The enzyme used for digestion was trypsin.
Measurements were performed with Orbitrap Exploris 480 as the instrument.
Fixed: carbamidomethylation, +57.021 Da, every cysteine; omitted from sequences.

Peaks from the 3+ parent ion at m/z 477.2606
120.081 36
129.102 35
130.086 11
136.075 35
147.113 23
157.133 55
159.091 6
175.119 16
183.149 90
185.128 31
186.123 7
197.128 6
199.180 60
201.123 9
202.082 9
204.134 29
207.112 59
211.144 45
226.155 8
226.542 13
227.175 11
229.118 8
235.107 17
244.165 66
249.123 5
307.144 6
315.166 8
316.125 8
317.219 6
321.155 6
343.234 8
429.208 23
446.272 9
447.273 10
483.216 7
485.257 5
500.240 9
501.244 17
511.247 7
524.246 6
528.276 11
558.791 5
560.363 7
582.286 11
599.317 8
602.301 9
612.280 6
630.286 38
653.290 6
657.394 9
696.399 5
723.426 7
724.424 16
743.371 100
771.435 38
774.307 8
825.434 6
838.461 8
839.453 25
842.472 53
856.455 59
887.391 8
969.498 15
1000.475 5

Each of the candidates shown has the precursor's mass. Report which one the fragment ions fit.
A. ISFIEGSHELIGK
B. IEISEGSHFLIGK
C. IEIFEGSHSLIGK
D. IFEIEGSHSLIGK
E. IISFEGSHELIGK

Answer: E
b and y ions that find a matching peak: 8 for A, 4 for B, 4 for C, 4 for D and 10 for E.

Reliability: very high, 99%
Annotation:
199.18 a2
120.08 imm(F)
129.10 y1-H2O
204.13 y2
147.11 y1
969.50 y9
130.09 y1-NH3
227.18 b2
602.30 y11++
186.12 y2-H2O
317.22 y3
696.40 y6
1000.48 b9
485.26 y9++
558.79 y10++